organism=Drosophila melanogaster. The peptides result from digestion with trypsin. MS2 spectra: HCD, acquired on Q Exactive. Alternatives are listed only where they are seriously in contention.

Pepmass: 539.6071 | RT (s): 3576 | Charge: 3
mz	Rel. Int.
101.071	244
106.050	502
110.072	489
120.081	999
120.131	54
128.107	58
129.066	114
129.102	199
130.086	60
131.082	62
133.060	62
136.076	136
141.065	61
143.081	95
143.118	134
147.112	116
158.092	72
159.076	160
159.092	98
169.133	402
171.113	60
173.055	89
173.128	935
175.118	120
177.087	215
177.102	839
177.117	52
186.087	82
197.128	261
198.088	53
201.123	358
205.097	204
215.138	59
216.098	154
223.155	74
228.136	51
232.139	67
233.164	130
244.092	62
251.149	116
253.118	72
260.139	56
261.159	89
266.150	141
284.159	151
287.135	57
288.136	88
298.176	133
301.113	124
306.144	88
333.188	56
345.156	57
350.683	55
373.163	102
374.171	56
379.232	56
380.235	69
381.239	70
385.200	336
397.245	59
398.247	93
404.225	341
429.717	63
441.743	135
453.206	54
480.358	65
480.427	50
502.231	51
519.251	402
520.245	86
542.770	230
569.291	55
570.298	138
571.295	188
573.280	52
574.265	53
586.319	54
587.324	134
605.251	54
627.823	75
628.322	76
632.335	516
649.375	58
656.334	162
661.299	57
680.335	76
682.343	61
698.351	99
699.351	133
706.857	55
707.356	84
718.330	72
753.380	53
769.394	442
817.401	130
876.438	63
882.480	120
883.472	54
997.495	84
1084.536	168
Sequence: GFTGGISDLHLDATGR
Conf.: 99%
Modifications: none; Mass error: +2.5 ppm; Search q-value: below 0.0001; Source protein: LD47540p (l(2)k09848, Q7K4B2); Position in protein: 278-293; Taxon: Drosophila melanogaster; Precursor neutral mass: 1615.799 Da; Residues the ladder does not order: G1-F2, G5-I6
Assigned peaks: {"120.081": "immonium F", "173.128": "int. IS-CO", "177.102": "a(2)", "632.335": "y(6)", "110.072": "immonium H", "769.394": "y(7)", "519.251": "y(5)", "201.123": "int. IS", "404.225": "y(4)", "385.200": "y(7)++", "542.770": "y(10)++", "205.097": "b(2)", "1084.536": "y(10)", "656.334": "y(13)++", "159.076": "int. TG", "216.098": "int. TGG", "441.743": "y(8)++", "143.118": "int. GI-CO", "882.480": "y(8)", "175.118": "y(1)", "251.149": "int. LH", "698.351": "y(14)-NH3++", "288.136": "b(3)-H2O", "306.144": "b(3)", "707.356": "y(14)++ 13C", "997.495": "y(9)", "628.322": "y(12)++ 13C", "627.823": "y(12)++", "223.155": "int. LH-CO", "158.092": "y(1)-NH3", "232.139": "y(2)", "131.082": "int. TG-CO", "141.065": "int. TG-H2O", "171.113": "int. GI", "345.156": "b(4)-H2O", "333.188": "y(3)", "706.857": "y(14)++", "453.206": "int. SDLH", "198.088": "int. TGG-H2O", "228.136": "int. GGI"}